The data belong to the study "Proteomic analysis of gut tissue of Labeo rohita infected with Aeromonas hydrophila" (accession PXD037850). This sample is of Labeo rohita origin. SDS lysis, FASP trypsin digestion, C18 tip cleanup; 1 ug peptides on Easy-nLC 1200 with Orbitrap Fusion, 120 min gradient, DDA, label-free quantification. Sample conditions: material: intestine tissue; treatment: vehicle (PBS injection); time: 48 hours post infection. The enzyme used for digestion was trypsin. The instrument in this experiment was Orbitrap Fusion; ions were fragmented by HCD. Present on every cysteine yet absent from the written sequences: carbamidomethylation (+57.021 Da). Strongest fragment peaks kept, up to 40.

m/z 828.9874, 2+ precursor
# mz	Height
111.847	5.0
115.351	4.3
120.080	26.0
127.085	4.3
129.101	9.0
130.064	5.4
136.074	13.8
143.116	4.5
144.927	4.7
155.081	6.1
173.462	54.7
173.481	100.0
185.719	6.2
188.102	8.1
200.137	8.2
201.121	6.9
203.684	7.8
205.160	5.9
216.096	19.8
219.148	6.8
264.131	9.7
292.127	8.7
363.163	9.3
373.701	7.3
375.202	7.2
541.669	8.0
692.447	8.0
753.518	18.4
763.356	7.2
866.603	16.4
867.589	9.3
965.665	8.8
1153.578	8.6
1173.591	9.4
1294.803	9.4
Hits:
  NTFNTNVIGPLLIIK: very likely
Share of listed intensity explained: 30%
Cleavages seen: 5 of 14
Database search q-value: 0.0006
Order taken from the database: N1-T2, N4-N6, G9-K15
Fragment assignments:
120.080	imm(F)
216.096	b2
753.518	y7
866.603	y8
1294.803	y12
363.163	b3
129.101	y1-H2O
965.665	y9
1153.578	b11-H2O
188.102	a2